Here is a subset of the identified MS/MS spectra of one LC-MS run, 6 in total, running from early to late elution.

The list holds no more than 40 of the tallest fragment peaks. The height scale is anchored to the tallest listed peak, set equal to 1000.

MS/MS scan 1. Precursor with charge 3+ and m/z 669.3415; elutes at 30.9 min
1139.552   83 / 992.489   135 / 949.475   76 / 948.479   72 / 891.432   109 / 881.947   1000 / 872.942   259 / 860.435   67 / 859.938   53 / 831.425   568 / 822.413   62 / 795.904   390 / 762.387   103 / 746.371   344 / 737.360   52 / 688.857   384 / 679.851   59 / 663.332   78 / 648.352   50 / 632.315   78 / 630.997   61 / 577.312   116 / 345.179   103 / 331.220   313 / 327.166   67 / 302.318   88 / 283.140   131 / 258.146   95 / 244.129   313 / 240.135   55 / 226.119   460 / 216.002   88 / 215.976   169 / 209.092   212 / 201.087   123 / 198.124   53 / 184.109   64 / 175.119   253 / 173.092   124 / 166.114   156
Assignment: DKTAVDLYTHTFAPDRR
Confidence in the match: 99%
Chemical formula: C88H136N26O28
Monoisotopic mass: 2005.0017 Da
Stretches of unproven order: Y8-D15
Peak identities:
1139.552   83 "?" / 992.489   135 "?" / 949.475   76 "?" / 948.479   72 "?" / 891.432   109 "?" / 881.947   1000 "y15^2+" / 872.942   259 "y15-H2O^2+" / 860.435   67 "?" / 859.938   53 "?" / 831.425   568 "y14^2+" / 822.413   62 "y14-H2O^2+" / 795.904   390 "y13^2+" / 762.387   103 "?" / 746.371   344 "y12^2+" / 737.360   52 "y12-H2O^2+" / 688.857   384 "y11^2+" / 679.851   59 "y11-H2O^2+" / 663.332   78 "parent-H2O^3+" / 648.352   50 "?" / 632.315   78 "y10^2+" / 630.997   61 "y16^3+" / 577.312   116 "?" / 345.179   103 "b3" / 331.220   313 "y2" / 327.166   67 "b3-H2O" / 302.318   88 "?" / 283.140   131 "?" / 258.146   95 "b5^2+" / 244.129   313 "b2" / 240.135   55 "?" / 226.119   460 "b2-H2O" / 216.002   88 "?" / 215.976   169 "?" / 209.092   212 "?" / 201.087   123 "?" / 198.124   53 "?" / 184.109   64 "?" / 175.119   253 "y1" / 173.092   124 "b3^2+" / 166.114   156 "y2^2+"
Likely also present: AEFTENAGMLTR (2+), giving b2 201.087, y5 577.312, y6 648.352, y8 891.432, y9 992.489, y10 1139.552

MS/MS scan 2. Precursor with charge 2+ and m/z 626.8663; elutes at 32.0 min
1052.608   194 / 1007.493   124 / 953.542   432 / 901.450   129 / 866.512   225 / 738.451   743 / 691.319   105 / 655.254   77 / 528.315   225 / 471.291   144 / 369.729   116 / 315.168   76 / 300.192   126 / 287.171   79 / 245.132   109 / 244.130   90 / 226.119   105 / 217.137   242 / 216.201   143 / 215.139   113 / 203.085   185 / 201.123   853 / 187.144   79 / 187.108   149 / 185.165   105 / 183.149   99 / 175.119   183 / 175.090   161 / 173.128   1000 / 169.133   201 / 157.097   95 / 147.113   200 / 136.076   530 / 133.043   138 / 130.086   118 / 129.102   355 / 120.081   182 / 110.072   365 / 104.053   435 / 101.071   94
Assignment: SIVSGAPLGPGAVK
Confidence in the match: 99%
Chemical formula: C56H97N15O17
Monoisotopic mass: 1251.7187 Da
Stretches of unproven order: S1-I2, G5-A6, P7-L8, P10-V13
Peak identities:
1052.608   194 "y12" / 1007.493   124 "?" / 953.542   432 "y11" / 901.450   129 "?" / 866.512   225 "y10" / 738.451   743 "y8" / 691.319   105 "?" / 655.254   77 "?" / 528.315   225 "y6" / 471.291   144 "y5" / 369.729   116 "y8^2+" / 315.168   76 "internal VSGA" / 300.192   126 "b3" / 287.171   79 "?" / 245.132   109 "?" / 244.130   90 "internal VSG" / 226.119   105 "internal GAP" / 217.137   242 "?" / 216.201   143 "?" / 215.139   113 "?" / 203.085   185 "?" / 201.123   853 "b2" / 187.144   79 "?" / 187.108   149 "internal VS" / 185.165   105 "?" / 183.149   99 "?" / 175.119   183 "?" / 175.090   161 "?" / 173.128   1000 "a2" / 169.133   201 "?" / 157.097   95 "?" / 147.113   200 "y1" / 136.076   530 "?" / 133.043   138 "?" / 130.086   118 "y1-NH3" / 129.102   355 "y1-H2O" / 120.081   182 "?" / 110.072   365 "?" / 104.053   435 "?" / 101.071   94 "?"

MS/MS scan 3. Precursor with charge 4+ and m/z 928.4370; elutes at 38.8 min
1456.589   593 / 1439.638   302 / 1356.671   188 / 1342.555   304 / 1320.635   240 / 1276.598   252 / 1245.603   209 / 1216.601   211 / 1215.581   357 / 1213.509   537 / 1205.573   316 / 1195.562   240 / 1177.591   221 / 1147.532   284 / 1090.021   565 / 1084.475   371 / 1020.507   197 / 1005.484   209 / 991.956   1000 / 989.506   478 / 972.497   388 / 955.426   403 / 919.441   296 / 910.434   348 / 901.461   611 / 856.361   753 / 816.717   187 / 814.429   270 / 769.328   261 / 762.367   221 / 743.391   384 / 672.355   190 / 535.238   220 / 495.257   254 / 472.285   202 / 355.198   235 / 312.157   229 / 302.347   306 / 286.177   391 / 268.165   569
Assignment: KMQMATAPTNPEPHGVEYPVDTASDAASAAAEVEPK
Confidence in the match: 90%
Chemical formula: C158H248N42O57S2
Monoisotopic mass: 3709.7240 Da
Stretches of unproven order: K1-A7, P8-E17, P19-V20, T22-A23, S24-A26, A31-K36
Peak identities:
1456.589   593 "?" / 1439.638   302 "?" / 1356.671   188 "?" / 1342.555   304 "?" / 1320.635   240 "?" / 1276.598   252 "?" / 1245.603   209 "y13" / 1216.601   211 "?" / 1215.581   357 "?" / 1213.509   537 "?" / 1205.573   316 "?" / 1195.562   240 "?" / 1177.591   221 "?" / 1147.532   284 "b21^2+" / 1090.021   565 "b20^2+" / 1084.475   371 "?" / 1020.507   197 "?" / 1005.484   209 "?" / 991.956   1000 "b18^2+" / 989.506   478 "?" / 972.497   388 "y10" / 955.426   403 "?" / 919.441   296 "?" / 910.434   348 "b17^2+" / 901.461   611 "y9" / 856.361   753 "?" / 816.717   187 "?" / 814.429   270 "y8" / 769.328   261 "?" / 762.367   221 "b7" / 743.391   384 "y7" / 672.355   190 "y6" / 535.238   220 "?" / 495.257   254 "?" / 472.285   202 "?" / 355.198   235 "y3-H2O" / 312.157   229 "internal PVD" / 302.347   306 "?" / 286.177   391 "?" / 268.165   569 "?"

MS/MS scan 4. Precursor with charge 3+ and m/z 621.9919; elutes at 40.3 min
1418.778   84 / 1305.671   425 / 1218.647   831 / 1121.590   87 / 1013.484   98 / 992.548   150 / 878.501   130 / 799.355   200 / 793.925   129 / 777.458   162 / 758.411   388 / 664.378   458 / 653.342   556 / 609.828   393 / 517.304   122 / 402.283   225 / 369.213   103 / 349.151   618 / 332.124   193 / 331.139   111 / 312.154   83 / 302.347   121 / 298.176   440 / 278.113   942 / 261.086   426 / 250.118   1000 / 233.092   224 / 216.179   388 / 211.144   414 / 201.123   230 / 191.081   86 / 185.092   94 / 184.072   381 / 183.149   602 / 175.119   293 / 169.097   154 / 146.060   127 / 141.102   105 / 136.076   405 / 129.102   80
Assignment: NYAPISPENTIFDVKR
Confidence in the match: 99%
Chemical formula: C84H130N22O26
Monoisotopic mass: 1862.9527 Da
Stretches of unproven order: N1-Y2, V14-K15
Peak identities:
1418.778   84 "y12" / 1305.671   425 "y11" / 1218.647   831 "y10" / 1121.590   87 "y9" / 1013.484   98 "?" / 992.548   150 "y8" / 878.501   130 "y7" / 799.355   200 "?" / 793.925   129 "y14^2+" / 777.458   162 "y6" / 758.411   388 "y13^2+" / 664.378   458 "y5" / 653.342   556 "y11^2+" / 609.828   393 "y10^2+" / 517.304   122 "y4" / 402.283   225 "y3" / 369.213   103 "internal APIS" / 349.151   618 "b3" / 332.124   193 "b3-NH3" / 331.139   111 "b3-H2O" / 312.154   83 "?" / 302.347   121 "?" / 298.176   440 "internal PIS" / 278.113   942 "b2" / 261.086   426 "b2-NH3" / 250.118   1000 "a2" / 233.092   224 "?" / 216.179   388 "?" / 211.144   414 "internal PI" / 201.123   230 "internal IS" / 191.081   86 "?" / 185.092   94 "internal SP" / 184.072   381 "?" / 183.149   602 "internal PI-CO" / 175.119   293 "y1" / 169.097   154 "internal AP" / 146.060   127 "?" / 141.102   105 "internal AP-CO" / 136.076   405 "imm. Y" / 129.102   80 "?"

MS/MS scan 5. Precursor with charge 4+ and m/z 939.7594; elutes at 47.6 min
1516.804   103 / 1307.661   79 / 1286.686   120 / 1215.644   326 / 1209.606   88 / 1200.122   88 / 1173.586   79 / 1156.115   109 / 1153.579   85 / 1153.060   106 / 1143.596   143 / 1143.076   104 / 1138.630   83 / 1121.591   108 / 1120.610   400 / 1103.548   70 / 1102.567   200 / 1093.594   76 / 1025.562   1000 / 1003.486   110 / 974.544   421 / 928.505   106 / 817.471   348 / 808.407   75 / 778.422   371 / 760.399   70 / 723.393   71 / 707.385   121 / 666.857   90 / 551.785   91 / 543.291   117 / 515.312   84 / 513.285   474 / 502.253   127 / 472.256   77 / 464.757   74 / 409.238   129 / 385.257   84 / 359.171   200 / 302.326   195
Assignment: QVHISAAAPVPNFLAPPATGHSGGGALVIPPQTSPSIAK
Confidence in the match: 90%
Chemical formula: C170H271N47O49
Monoisotopic mass: 3755.0159 Da
Stretches of unproven order: Q1-I4, S5-A7, P9-V10, P11-F13, P16-V28, P31-S34, P35-K39
Peak identities:
1516.804   103 "b15" / 1307.661   79 "?" / 1286.686   120 "?" / 1215.644   326 "?" / 1209.606   88 "?" / 1200.122   88 "?" / 1173.586   79 "?" / 1156.115   109 "y25^2+" / 1153.579   85 "?" / 1153.060   106 "?" / 1143.596   143 "?" / 1143.076   104 "?" / 1138.630   83 "y11" / 1121.591   108 "?" / 1120.610   400 "y24^2+" / 1103.548   70 "?" / 1102.567   200 "b23-NH3^2+" / 1093.594   76 "y35^3+" / 1025.562   1000 "y10" / 1003.486   110 "?" / 974.544   421 "b10" / 928.505   106 "y9" / 817.471   348 "?" / 808.407   75 "?" / 778.422   371 "b8" / 760.399   70 "b8-H2O" / 723.393   71 "b14^2+" / 707.385   121 "b7" / 666.857   90 "b13^2+" / 551.785   91 "?" / 543.291   117 "internal PNFLA" / 515.312   84 "y5" / 513.285   474 "y10^2+" / 502.253   127 "?" / 472.256   77 "internal PNFL" / 464.757   74 "y9^2+" / 409.238   129 "?" / 385.257   84 "?" / 359.171   200 "internal PNF" / 302.326   195 "?"

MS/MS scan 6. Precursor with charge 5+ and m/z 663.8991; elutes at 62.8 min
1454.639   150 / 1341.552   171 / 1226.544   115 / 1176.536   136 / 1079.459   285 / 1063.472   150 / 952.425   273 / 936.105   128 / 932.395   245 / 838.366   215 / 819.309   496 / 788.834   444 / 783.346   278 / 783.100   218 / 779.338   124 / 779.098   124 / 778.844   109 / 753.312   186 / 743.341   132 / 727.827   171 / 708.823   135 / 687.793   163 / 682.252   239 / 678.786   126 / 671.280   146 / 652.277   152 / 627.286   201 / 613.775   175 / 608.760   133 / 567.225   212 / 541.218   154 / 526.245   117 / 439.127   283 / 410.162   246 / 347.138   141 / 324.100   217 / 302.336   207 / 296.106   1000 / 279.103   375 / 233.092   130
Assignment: SVC[Carbamidomethyl]YDEAGNRLHSAMAVLDFFLHDC[Carbamidomethyl]KME
Confidence in the match: 90%
Chemical formula: C142H215N39O45S4
Monoisotopic mass: 3314.4617 Da
Stretches of unproven order: S1-C3, D5-V17, C25-K26, M27-E28
Peak identities:
1454.639   150 "y11" / 1341.552   171 "y10" / 1226.544   115 "y9" / 1176.536   136 "?" / 1079.459   285 "y8" / 1063.472   150 "?" / 952.425   273 "?" / 936.105   128 "y24^3+" / 932.395   245 "y7" / 838.366   215 "?" / 819.309   496 "y6" / 788.834   444 "?" / 783.346   278 "?" / 783.100   218 "?" / 779.338   124 "?" / 779.098   124 "?" / 778.844   109 "?" / 753.312   186 "?" / 743.341   132 "?" / 727.827   171 "y11^2+" / 708.823   135 "?" / 687.793   163 "?" / 682.252   239 "y5" / 678.786   126 "?" / 671.280   146 "y10^2+" / 652.277   152 "?" / 627.286   201 "?" / 613.775   175 "y9^2+" / 608.760   133 "?" / 567.225   212 "y4" / 541.218   154 "internal HDC[Carbamidomethyl]K" / 526.245   117 "?" / 439.127   283 "internal C[Carbamidomethyl]YD" / 410.162   246 "y6^2+" / 347.138   141 "b3" / 324.100   217 "?" / 302.336   207 "?" / 296.106   1000 "?" / 279.103   375 "y2" / 233.092   130 "?"

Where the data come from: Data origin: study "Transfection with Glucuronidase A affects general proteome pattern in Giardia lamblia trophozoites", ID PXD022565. The sample was prepared from Giardia duodenalis assemblage B. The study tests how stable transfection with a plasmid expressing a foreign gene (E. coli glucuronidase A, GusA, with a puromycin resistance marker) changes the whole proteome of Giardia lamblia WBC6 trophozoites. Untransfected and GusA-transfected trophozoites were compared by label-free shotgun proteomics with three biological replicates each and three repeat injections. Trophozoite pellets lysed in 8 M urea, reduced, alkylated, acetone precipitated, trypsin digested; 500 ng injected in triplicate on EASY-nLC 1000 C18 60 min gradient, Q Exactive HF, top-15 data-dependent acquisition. Recorded for this sample: strain: WBC6; material: trophozoites; genotype: wild type (untransfected); medium: modified TYI-S-33. Protease for the digest: trypsin. Fragment spectra were generated by HCD and measured on Q Exactive HF.